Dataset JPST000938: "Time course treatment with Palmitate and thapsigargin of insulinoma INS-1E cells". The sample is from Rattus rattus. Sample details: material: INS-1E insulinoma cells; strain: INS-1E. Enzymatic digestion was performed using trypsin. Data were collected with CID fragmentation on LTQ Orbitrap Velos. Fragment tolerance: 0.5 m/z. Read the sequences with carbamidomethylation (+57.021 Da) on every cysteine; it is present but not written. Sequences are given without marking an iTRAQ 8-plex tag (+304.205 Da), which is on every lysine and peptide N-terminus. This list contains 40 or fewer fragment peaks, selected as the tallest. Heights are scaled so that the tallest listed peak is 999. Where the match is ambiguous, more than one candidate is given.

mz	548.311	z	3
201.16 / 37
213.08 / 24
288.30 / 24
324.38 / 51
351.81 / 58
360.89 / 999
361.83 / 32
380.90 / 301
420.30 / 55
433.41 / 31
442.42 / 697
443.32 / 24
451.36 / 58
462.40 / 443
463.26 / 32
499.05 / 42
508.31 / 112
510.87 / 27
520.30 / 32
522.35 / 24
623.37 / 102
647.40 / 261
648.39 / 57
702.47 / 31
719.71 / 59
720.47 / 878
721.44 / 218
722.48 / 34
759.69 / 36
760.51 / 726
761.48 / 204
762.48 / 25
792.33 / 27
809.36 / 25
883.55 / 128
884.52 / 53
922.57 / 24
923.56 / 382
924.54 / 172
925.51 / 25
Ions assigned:
ion	m/z
y4-H2O++	351.81
y4++	360.89
b4++	380.90
b1	420.30
y5++	442.42
y1	451.36
b5++	462.40
y6++	499.05
y2	508.31
b6++	510.87
a2	520.30
y3	623.37
b3	647.40
b3 isotope	648.39
y4-H2O	702.47
y4	720.47
y4 isotope	721.44
b4	760.51
b4 isotope	761.48
y5	883.55
y5 isotope	884.52
b5	923.56
b5 isotope	924.54
Suggested sequence: DQVIYPDGK (99%)
Mods: only the fixed ones | Chemical formula: C60[13C]14H119N17[15N]2O22 | Backbone bonds with an ion: 7 of 8 | Stretches of unproven order: Q2-V3